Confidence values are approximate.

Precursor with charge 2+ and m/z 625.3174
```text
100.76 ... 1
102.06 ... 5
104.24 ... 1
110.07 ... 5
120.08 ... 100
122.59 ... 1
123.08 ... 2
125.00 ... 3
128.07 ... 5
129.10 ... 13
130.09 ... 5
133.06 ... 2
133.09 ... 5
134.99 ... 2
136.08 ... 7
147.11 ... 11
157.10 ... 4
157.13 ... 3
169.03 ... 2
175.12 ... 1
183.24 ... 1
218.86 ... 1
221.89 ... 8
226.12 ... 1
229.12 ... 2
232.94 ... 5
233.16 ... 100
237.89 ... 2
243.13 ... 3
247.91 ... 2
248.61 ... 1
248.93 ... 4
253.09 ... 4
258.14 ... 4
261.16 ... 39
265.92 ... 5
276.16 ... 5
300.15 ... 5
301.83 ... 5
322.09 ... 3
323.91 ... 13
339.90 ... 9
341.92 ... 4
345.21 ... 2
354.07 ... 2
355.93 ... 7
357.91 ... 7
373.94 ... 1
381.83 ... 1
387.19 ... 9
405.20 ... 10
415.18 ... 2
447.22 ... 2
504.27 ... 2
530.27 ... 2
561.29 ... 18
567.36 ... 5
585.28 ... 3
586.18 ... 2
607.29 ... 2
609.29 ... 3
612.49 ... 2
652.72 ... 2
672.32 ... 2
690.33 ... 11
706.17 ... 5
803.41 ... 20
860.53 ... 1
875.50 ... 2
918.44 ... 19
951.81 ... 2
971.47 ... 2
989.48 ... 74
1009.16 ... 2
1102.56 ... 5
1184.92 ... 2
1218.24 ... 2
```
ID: FLADLEGVEEK 99%
Elemental formula: C56H88N12O20
Calculated monoisotopic mass: 1248.6238 Da
Bond coverage: 10 of 10
Species: Synechocystis sp.
Neutral mass: 1248.620 Da
What each peak is: {"102.06": "Imm-E", "120.08": "Imm-F", "129.10": "y1-H2O", "130.09": "y1-NH3", "147.11": "y1", "157.10": "int GV", "229.12": "int DL", "233.16": "a2", "243.13": "int LE", "258.14": "y2-H2O", "261.16": "b2", "276.16": "y2", "300.15": "int LAD", "387.19": "y3-H2O", "405.20": "y3", "415.18": "int DLEG", "447.22": "b4", "504.27": "y4", "561.29": "y5", "672.32": "y6-H2O", "690.33": "y6", "803.41": "y7", "918.44": "y8", "971.47": "y9-H2O", "989.48": "y9", "1102.56": "y10"}

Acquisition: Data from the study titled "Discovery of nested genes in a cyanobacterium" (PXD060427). The sample was sourced from Synechocystis sp. PCC 6803. Conditions of this sample: strain: PCC 6803 wild type; material: cells; genotype: wild type carrying rhamnose-inducible FLAG-tagged protein plasmid; medium: CD medium, high-density cultivation; time: 24 h after rhamnose induction; extract: anti-FLAG co-immunoprecipitation eluate. Enzyme: trypsin. Instrument = Q Exactive HF. The peak lists were processed by MaxQuant, which moves fragments of known charge to their 1+ m/z.